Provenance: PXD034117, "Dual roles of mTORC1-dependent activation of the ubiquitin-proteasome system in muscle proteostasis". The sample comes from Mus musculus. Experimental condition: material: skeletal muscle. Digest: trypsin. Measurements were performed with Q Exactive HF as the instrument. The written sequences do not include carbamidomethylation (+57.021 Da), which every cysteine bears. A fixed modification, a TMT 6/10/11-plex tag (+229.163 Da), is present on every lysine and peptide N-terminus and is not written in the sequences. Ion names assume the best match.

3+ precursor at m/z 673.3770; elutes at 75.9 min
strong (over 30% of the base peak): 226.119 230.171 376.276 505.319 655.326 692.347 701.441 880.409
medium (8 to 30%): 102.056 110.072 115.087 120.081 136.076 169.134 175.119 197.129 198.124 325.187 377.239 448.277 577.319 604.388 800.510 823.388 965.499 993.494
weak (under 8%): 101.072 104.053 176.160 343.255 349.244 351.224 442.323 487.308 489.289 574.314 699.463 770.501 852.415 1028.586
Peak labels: 376.28: y1 | 505.32: y2 | 604.39: y3 | 701.44: y4 | 351.22: y4++ | 800.51: y5 | 377.24: b1 | 448.28: b2 | 577.32: b3 | 692.35: b4 | 823.39: b5 | 880.41: b6 | 993.49: b7 | 487.31: y2-H2O | 349.24: a1 | 852.42: a6 | 965.50: a7 | 169.13: internal VP-CO | 197.13: internal VP | 198.12: internal PQ-CO | 226.12: internal PQ | 325.19: internal PQV | 101.07: immonium Q | 102.06: immonium E | 104.05: immonium M | 120.08: immonium F | 230.17: intact tag
Best match: FAEDMGIPQVPVEK
Probability correct: 0.99
Also possible: n/a
Mass error: +6.5 ppm | Matched intensity: 85% | Backbone bonds with an ion: 12 of 13 | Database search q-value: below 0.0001 | Protein match: Isoaspartyl peptidase/L-asparaginase (Asrgl1, Q8C0M9) | Location: 142-155 | Protein's organism: Mus musculus | Neutral mass: 2017.109 Da | Residues the ladder does not order: P8-Q9